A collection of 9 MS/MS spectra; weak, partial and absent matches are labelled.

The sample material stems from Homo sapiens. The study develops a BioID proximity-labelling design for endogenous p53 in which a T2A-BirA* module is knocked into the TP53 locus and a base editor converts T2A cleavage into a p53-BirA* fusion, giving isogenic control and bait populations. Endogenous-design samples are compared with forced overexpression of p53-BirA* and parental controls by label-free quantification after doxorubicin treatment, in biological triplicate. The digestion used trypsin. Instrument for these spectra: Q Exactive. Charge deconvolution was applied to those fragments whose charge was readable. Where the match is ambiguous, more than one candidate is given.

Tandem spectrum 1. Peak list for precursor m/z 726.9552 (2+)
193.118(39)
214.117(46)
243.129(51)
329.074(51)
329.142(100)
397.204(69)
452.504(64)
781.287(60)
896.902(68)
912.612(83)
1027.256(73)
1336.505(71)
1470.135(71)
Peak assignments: 912.612 -> y8+, 214.117 -> b2+ +VN, 329.142 -> b3+ +D
Top candidate: VNDIVLAILELLK, 0.75

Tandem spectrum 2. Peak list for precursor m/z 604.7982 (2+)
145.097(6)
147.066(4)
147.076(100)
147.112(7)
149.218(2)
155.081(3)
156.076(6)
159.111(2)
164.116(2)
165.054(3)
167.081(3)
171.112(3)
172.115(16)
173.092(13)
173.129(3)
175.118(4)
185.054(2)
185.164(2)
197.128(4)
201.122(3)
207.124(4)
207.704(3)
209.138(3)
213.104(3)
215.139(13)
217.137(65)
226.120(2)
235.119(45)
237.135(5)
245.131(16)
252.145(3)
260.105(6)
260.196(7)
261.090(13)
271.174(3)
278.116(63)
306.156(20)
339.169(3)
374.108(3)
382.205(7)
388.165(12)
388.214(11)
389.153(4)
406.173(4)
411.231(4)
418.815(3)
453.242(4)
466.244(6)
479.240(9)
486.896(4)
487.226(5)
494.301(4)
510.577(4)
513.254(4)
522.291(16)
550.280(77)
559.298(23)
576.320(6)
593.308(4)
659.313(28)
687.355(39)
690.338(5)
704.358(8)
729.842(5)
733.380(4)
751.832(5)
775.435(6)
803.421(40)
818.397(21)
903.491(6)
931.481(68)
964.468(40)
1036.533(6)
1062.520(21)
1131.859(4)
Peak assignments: 147.076 -> y1+ +Q, 278.116 -> y2+ +M, 406.173 -> y3+ +Q, 659.313 -> y6+ +PGV, 964.468 -> y9+ +PHA, 245.131 -> b2+ +ML, 479.240 -> b4+ +PH, 550.280 -> b5+ +A, 704.358 -> b7+ +PG, 803.421 -> b8+ +V, 931.481 -> b9+ +Q, 466.244 -> b9++, 1062.520 -> b10+ +M, 260.105 -> y2-H2O+, 261.090 -> y2-NH3+, 388.165 -> y3-H2O+, 389.153 -> y3-NH3+, 217.137 -> a2+, 903.491 -> a9+, 155.081 -> PG internal, 207.124 -> PH-CO internal, 226.120 -> APG internal, 235.119 -> PH internal, 306.156 -> PHA internal, 382.205 -> PGVQ internal, 559.298 -> PHAPGV internal
Top candidate: MLPHAPGVQMQ, 0.99
Backbone bonds with an ion: 7 of 10

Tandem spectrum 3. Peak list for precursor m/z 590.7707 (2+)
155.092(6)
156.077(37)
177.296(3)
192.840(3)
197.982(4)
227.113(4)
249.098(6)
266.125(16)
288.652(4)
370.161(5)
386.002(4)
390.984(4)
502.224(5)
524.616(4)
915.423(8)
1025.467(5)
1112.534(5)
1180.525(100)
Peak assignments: 156.077 -> y1+ +H, 227.113 -> y2+ +A, 502.224 -> y5+ +TSS, 915.423 -> y9+, 266.125 -> b2+ +HQ, 1025.467 -> b10+, 249.098 -> b2-NH3+
Top candidate: HQDQAVTSSAH, 0.90
Backbone bonds with an ion: 4 of 10; Source protein: Centrosomal protein of 170 kDa (CEP170, Q5SW79); Protein's organism: Homo sapiens

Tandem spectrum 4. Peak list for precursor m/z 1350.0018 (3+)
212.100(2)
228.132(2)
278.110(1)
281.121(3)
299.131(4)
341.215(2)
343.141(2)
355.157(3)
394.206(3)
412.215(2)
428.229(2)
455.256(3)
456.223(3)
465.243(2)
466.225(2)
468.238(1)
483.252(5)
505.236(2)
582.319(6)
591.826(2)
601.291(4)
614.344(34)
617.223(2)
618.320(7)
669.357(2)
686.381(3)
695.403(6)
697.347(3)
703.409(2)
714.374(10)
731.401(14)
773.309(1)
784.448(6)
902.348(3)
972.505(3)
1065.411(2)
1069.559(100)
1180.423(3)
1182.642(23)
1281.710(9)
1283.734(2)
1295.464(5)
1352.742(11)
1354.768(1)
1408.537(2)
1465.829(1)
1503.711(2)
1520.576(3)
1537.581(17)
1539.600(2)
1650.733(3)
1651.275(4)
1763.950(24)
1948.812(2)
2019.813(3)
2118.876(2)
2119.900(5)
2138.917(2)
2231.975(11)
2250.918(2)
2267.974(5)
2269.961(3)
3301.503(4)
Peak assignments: 614.344 -> y5+, 784.448 -> y7+ +GI, 972.505 -> y9+ +GM, 1069.559 -> y10+ +P, 1182.642 -> y11+ +I, 591.826 -> y11++, 1281.710 -> y12+ +V, 1352.742 -> y13+ +A, 1465.829 -> y14+ +L, 1763.950 -> y17+ +PNS, 278.110 -> b2+ +YN, 505.236 -> b4+ +LN, 618.320 -> b5+ +L, 731.401 -> b6+ +L, 601.291 -> b5-NH3+, 714.374 -> b6-NH3+, 703.409 -> a6+, 212.100 -> PN internal, 228.132 -> NL internal, 281.121 -> PNS-H2O internal, 299.131 -> PNS internal, 341.215 -> LNL internal, 343.141 -> PGMG internal, 355.157 -> PEQ internal, 412.215 -> PNSL internal, 455.256 -> NLNL internal, 456.223 -> PGMGI internal, 468.238 -> IPEQ internal, 483.252 -> PNSLA internal, 582.319 -> PNSLAV internal
Top candidate: YNLNLLPGM[+15.9949]SEDGVEYDDLEPNSLAVIPGMGIPEQLK isolated at M+1, 0.85
Backbone bonds with an ion: 13 of 36; Source protein: pre-mRNA 3' end processing protein WDR33 (WDR33, Q9C0J8); Protein's organism: Homo sapiens

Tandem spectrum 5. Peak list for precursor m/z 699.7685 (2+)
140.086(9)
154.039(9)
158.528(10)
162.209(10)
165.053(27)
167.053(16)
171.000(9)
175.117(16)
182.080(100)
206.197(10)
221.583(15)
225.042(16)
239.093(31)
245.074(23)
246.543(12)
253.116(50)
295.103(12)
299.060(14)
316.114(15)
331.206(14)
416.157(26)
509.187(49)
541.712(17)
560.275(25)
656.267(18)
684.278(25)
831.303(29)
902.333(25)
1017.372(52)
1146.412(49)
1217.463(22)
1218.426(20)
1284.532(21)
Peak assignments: 182.080 -> y1+ +Y, 253.116 -> y2+ +A, 684.278 -> b6+, 831.303 -> b7+ +M[+15.9949], 416.157 -> b7++, 902.333 -> b8+ +A, 1017.372 -> b9+ +D, 509.187 -> b9++, 1146.412 -> b10+ +E, 1217.463 -> b11+ +A, 245.074 -> DE internal, 316.114 -> ADE internal
Top candidate: NSMHVDM[+15.9949]ADEAY, 0.90; or NSM[+15.9949]HVDMADEAY, 0.05
Backbone bonds with an ion: 6 of 11; Source protein: Methylcrotonoyl-CoA carboxylase subunit alpha, mitochondrial (MCCC1, Q96RQ3); Protein's organism: Homo sapiens

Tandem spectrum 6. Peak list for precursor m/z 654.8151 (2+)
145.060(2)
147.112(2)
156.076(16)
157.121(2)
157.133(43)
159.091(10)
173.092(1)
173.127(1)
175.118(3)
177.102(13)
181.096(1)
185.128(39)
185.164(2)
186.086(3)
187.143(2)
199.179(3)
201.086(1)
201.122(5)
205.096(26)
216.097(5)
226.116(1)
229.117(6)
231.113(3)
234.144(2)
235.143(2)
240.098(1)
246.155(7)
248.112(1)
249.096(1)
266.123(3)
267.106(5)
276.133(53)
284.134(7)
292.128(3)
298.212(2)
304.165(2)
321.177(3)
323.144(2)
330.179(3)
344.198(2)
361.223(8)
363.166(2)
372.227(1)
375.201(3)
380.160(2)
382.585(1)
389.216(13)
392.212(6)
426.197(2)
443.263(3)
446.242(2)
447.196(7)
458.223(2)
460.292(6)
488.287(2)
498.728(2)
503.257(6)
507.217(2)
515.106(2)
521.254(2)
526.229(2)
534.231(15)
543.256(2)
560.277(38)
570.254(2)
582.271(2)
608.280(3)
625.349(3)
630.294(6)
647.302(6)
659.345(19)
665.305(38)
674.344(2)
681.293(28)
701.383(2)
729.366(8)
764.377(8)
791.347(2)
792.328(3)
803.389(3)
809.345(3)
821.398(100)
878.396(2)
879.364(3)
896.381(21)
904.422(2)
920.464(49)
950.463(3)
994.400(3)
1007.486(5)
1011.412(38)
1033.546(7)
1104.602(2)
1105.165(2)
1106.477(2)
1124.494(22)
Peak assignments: 156.076 -> y1+ +H, 284.134 -> y2+ +Q, 447.196 -> y3+ +Y, 534.231 -> y4+ +S, 681.293 -> y5+ +F, 809.345 -> y6+ +Q, 896.381 -> y7+ +S, 1011.412 -> y8+ +D, 1124.494 -> y9+ +L, 185.128 -> b2+ +AL, 298.212 -> b3+ +L, 266.123 -> y2-H2O+, 267.106 -> y2-NH3+, 791.347 -> y6-H2O+, 792.328 -> y6-NH3+, 879.364 -> y7-NH3+, 1106.477 -> y9-H2O+, 1007.486 -> b9-H2O+, 157.133 -> a2+, 363.166 -> SQF internal, 526.229 -> QFSY internal
Top candidate: ALLDSQFSYQH, 0.99
Backbone bonds with an ion: 9 of 10; Source protein: Eukaryotic translation initiation factor 3 subunit H (EIF3H, O15372); Protein's organism: Homo sapiens

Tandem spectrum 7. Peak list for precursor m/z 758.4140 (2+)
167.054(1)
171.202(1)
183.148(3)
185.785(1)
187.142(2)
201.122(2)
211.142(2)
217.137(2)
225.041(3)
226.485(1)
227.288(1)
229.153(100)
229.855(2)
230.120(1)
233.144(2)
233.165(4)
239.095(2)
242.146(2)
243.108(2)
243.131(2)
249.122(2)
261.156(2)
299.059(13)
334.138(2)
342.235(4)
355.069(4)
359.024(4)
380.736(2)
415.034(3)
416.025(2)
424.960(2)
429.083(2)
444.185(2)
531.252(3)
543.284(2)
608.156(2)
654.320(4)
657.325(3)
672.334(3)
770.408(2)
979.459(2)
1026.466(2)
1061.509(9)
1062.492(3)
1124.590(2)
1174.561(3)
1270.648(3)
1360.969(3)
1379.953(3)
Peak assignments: 229.153 -> y2+ +PL, 342.235 -> y3+ +L, 334.138 -> b3+ +EFG, 672.334 -> b7+, 1061.509 -> b10+ +FNQ, 1174.561 -> b11+ +I, 211.142 -> y2-H2O+, 444.185 -> b5-H2O+, 654.320 -> b7-H2O+, 1270.648 -> b12-NH3+, 249.122 -> a2+, 233.165 -> LF-CO internal, 243.108 -> NQ internal, 261.156 -> LF internal
Top candidate: EFGAGPLFNQILPL, 0.85
Backbone bonds with an ion: 5 of 13; Source protein: Splicing factor 3B subunit 1 (SF3B1, O75533); Protein's organism: Homo sapiens

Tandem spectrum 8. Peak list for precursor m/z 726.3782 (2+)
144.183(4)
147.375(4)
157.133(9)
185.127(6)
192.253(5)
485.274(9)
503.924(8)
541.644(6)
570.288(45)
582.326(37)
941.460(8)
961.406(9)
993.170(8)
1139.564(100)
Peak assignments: 485.274 -> y5+, 582.326 -> y6+ +P, 941.460 -> y10+, 1139.564 -> y12+ +PT, 570.288 -> y12++, 185.127 -> b2+ +LA, 157.133 -> a2+
Top candidate: LAQPTGSQSPPPGSK, 0.90
Backbone bonds with an ion: 5 of 14; Source protein: FAST kinase domain-containing protein 4 (TBRG4, Q969Z0); Protein's organism: Homo sapiens

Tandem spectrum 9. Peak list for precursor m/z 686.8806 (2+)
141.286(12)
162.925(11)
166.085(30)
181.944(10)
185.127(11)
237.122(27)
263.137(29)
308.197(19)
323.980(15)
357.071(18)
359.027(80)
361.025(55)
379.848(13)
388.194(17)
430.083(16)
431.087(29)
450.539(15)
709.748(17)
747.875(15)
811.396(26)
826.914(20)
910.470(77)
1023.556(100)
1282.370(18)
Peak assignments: 166.085 -> y1+ +F, 237.122 -> y2+ +A, 811.396 -> b8+, 910.470 -> b9+ +V, 1023.556 -> b10+ +L, 308.197 -> PPI internal
Top candidate: TPMPPISSVLLAF, 0.90
Backbone bonds with an ion: 5 of 12; Source protein: Centromere/kinetochore protein zw10 homolog (ZW10, O43264); Protein's organism: Homo sapiens